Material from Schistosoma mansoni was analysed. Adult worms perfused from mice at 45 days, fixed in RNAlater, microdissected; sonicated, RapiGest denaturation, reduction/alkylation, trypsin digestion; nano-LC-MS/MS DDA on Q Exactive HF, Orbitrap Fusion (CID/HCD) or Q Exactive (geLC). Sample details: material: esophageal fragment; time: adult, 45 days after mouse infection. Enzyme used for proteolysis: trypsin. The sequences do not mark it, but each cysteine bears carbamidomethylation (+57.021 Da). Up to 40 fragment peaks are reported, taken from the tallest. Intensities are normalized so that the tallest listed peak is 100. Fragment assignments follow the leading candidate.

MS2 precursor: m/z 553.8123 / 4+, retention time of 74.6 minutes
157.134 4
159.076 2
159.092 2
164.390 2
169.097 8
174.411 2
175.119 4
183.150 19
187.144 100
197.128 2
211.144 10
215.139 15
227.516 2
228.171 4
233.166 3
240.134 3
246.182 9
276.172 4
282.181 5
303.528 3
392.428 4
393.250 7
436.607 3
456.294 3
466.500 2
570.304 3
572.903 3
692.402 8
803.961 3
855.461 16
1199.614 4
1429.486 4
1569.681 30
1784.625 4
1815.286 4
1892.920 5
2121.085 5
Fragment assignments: y2 +VK (246.182) | y3 +F (393.250) | y3²⁺ (197.128) | y6 +DAI (692.402) | y7 +Y (855.461) | b2 +TI (215.139) | y2-H2O (228.171) | a2 (187.144) | internal AP (169.097) | internal PL-CO (183.150) | internal PL (211.144) | internal FK (276.172) | internal IAP (282.181)
Shortlist:
  TIAPLFKELSEKYDAIFVK [90%]
Modifications: none
Chemical formula: C106H166N22O29
Calculated monoisotopic mass: 2211.2191 Da
Intensity explained: 67%
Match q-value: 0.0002
Protein: Thioredoxin (Q8T9N5)
Residues: 39-57
Protein's organism: Schistosoma mansoni
Neutral mass: 2211.220 Da